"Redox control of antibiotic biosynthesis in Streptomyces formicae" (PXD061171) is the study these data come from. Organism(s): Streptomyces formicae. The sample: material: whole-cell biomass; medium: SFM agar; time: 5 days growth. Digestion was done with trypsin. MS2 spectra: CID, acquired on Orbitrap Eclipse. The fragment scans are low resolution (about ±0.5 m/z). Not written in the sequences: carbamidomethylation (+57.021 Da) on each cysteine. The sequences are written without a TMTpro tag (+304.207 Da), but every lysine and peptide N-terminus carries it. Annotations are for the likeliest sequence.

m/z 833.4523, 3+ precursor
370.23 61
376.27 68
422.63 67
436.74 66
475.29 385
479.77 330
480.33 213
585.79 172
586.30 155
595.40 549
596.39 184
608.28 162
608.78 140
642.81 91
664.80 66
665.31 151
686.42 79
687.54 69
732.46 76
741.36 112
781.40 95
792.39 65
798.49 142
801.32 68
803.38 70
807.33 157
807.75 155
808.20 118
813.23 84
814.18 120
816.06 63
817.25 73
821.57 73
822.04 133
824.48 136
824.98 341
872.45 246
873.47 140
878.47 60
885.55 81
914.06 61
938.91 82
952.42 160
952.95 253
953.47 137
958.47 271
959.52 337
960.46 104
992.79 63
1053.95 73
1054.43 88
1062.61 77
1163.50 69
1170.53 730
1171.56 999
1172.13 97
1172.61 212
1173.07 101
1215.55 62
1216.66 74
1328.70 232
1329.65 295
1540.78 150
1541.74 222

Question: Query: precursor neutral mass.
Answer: 2497.335 Da, obtained as 3 × (m/z − 1.00728).

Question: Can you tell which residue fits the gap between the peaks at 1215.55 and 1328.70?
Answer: The spacing of 113.15 matches leucine or isoleucine (L/I), whose residue mass is 113.08.

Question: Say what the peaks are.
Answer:
y5	595.40
y6	732.46
y8	958.47
y8^2+	479.77
y10	1170.53
y10^2+	585.79
y11^2+	642.81
y14^2+	814.18
b1	376.27
b2	475.29
b5	686.42
b6	872.45
b6^2+	436.74
b7	959.52
b9	1215.55
b9^2+	608.28
b10	1328.70
b10^2+	665.31
b12	1540.78
b15^2+	952.95
y4-H2O or b7^2+	480.33
y5 iso1	596.39
b6 iso1	873.47
b7 iso1	960.46

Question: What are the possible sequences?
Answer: AVPGGWSQQIPDPEHPPILR
Probability correct: 99%
Lower-ranked matches: n/a

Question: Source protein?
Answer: Transcriptional regulator, AraC family (KY5_1981c, A0A291Q5L0), residues 272 to 291.

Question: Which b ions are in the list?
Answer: b1, b2, b5, b6, b7, b9, b10, b12 and b15.

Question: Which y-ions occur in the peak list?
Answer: y5, y6, y8, y10, y11 and y14.